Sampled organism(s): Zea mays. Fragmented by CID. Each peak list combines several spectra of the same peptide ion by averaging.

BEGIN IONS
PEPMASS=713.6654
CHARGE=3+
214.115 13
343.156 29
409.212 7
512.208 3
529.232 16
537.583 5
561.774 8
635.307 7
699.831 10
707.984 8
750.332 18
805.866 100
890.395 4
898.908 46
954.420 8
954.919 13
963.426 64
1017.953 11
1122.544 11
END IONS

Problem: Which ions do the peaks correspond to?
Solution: 409.212 = y3 +FSR, 750.332 = y6 +PED, 1122.544 = y9 +PFK, 561.774 = y9^2+, 635.307 = y10^2+ +F, 699.831 = y11^2+ +E, 805.866 = y13^2+ +PD, 898.908 = y14^2+ +W, 963.426 = y15^2+ +E, 214.115 = b2 +NV, 343.156 = b3 +E, 529.232 = b4 +W, 890.395 = y14-NH3^2+, 954.420 = y15-H2O^2+, 954.919 = y15-NH3^2+, 512.208 = b4-NH3, 707.984 = p-NH3^3+

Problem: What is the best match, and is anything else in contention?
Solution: NVEWPDEFPFKPEDFSR, probability 99%